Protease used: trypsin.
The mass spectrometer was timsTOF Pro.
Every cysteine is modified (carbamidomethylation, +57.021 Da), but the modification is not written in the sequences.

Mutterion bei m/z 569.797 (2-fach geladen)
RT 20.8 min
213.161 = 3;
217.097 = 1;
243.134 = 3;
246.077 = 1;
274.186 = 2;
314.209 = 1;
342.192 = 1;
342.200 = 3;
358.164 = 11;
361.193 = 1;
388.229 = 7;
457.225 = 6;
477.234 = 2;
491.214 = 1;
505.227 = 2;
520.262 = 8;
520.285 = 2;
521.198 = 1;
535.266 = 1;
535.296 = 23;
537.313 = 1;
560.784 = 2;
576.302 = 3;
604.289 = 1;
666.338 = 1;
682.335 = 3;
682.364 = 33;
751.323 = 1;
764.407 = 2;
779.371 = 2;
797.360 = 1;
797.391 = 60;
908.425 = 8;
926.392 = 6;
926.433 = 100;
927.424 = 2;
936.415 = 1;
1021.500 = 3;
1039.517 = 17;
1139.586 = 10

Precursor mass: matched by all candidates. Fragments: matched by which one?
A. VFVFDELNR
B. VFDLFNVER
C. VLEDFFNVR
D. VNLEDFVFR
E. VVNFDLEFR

Option: C; peptide: VLEDFFNVR. Counting the matched b and y ions gives 2 for A, 2 for B, 12 for C, 2 for D and 2 for E.

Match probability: 0.99
Labelled peaks:
274.19	y2
388.23	y3
535.30	y4
682.36	y5
797.39	y6
926.43	y7
1039.52	y8
520.26	y8++
213.16	b2
342.20	b3
457.23	b4
604.29	b5
908.43	y7-H2O
1021.50	y8-H2O
314.21	a3
576.30	a5
560.78	precursor-H2O++
243.13	internal LE
505.23	internal LEDF